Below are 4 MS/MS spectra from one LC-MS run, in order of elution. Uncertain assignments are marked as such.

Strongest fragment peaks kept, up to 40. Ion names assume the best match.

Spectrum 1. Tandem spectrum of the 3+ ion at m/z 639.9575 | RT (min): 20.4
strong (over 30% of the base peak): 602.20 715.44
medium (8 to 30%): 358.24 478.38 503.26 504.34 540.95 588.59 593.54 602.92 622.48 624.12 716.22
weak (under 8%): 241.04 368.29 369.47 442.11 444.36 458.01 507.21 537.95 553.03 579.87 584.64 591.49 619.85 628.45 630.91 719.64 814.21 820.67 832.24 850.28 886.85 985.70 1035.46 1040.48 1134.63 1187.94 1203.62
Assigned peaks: {"y7": 715.44, "y7^2+": 358.24, "y13^2+": 622.48, "b13": 1203.62, "b13^2+": 602.20, "b13-18^2+": 593.54}
Interpretation: TEDSNAGNSGGNVPAPDSTK
How sure: 0.60
Other possibilities: none of these (0.40)

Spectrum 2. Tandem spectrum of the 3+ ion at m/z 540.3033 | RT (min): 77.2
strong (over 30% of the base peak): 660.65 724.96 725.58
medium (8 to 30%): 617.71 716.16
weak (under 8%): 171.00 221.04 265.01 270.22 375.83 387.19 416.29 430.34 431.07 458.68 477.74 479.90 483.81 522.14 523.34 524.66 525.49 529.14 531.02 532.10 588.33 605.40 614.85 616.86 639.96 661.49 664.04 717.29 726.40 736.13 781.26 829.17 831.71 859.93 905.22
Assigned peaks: {"y9^2+": 531.02, "y12^2+ +QFL": 724.96, "y12-18^2+": 716.16, "b10-18^2+": 529.14, "y5 or b6": 660.65}
Interpretation: VAQFLTVTVDLEQR
How sure: 0.40
Other possibilities: none of these (0.60)

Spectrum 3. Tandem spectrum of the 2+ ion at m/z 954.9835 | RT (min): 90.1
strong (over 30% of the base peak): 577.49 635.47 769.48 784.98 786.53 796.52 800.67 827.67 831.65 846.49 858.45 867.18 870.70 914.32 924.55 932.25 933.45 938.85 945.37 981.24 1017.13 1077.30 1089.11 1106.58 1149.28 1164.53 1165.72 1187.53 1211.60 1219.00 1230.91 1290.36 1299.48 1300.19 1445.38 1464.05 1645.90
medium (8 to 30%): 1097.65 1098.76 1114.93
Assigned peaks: {"y8": 846.49, "y10 +FL": 1106.58, "y13 +EDL": 1464.05, "b7-17": 786.53, "b15-18": 1645.90}
Interpretation: ETNTEDLFLEEAASLVK
How sure: 0.60
Other possibilities: none of these (0.40)

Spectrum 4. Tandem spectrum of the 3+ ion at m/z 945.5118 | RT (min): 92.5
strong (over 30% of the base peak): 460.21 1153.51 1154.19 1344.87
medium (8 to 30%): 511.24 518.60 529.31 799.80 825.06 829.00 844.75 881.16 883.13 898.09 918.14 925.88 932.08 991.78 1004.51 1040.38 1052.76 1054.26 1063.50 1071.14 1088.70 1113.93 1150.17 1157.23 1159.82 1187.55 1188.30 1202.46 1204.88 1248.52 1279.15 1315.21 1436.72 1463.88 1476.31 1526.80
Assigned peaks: {"y4": 460.21, "y9": 991.78, "y12 +EGA": 1248.52, "y18^2+": 898.09, "y20^2+ +PD": 1004.51, "y23^2+ +PSD": 1153.51, "b5": 529.31, "b10": 1040.38, "b24^2+": 1188.30, "b27^2+ +SLL": 1344.87, "b5-18": 511.24, "b26-18^2+": 1279.15, "b21^2+ or y21-18^2+": 1052.76}
Interpretation: TVTQVPSDPDPPAPLAEGAFLAEASLLK
How sure: 0.90
Monoisotopic mass: 2833.4749 Da; Matched intensity: 49%; Order not fixed by the main ion series: T1-V5, P6-D8, P9-D10, P11-A16, E17-A19, F20-A24, S25-L27

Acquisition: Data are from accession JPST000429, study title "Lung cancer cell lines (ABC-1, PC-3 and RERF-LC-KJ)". Sample species: Homo sapiens. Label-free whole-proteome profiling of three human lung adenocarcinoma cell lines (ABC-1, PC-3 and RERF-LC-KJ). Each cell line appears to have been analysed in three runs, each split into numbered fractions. Sample details: strain: RERF-LC-KJ; material: cells; health: lung adenocarcinoma. The sample was digested using trypsin. Fragment spectra were generated by CID and measured on LTQ Orbitrap. Low-resolution MS/MS; allow 0.5 m/z on fragment masses.